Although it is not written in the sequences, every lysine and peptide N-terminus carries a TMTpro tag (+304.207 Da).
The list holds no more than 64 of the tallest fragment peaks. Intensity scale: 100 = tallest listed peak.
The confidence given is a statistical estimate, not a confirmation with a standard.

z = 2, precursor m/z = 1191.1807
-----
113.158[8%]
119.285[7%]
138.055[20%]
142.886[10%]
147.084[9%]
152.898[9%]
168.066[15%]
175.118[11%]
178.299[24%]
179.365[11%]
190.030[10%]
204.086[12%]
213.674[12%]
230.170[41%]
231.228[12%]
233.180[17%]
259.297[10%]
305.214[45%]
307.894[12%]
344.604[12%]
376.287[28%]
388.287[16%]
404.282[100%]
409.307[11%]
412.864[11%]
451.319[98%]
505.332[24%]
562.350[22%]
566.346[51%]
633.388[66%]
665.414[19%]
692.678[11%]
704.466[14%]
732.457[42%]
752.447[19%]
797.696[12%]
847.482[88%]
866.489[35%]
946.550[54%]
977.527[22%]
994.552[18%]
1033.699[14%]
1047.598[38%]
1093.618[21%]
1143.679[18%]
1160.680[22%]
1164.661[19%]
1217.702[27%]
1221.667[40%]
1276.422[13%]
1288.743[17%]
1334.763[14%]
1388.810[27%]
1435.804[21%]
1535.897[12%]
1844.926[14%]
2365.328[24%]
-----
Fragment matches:
y1 +K	451.319
y2 +D	566.346
y3 +V	665.414
y4 +S	752.447
y5 +N	866.489
y6 +Q	994.552
y7 +V	1093.618
y8 +A	1164.661
y9 +G	1221.667
y10 +L	1334.763
y11 +T	1435.804
b1 +V	404.282
b2 +T	505.332
b3 +G	562.350
b4 +A	633.388
b5 +V	732.457
b6 +D	847.482
b7 +V	946.550
b8 +T	1047.598
b9 +L	1160.680
b10 +G	1217.702
b11 +A	1288.743
y6-NH3	977.527
a1	376.287
a5	704.466
cleaved tag	305.214
Candidates:
  VTGAVDVTLGAVQNSVDK (almost certain)
Calculated mass: 2380.3459 Da; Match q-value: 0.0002; Protein match: Perilipin-3 (Plin3, Q9DBG5); Residues: 151-168; Order not fixed by the main ion series: none

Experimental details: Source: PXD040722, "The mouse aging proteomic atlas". The sample derives from Mus musculus. Proteins were proteolysed with trypsin. Acquisition was done on Orbitrap Fusion Lumos.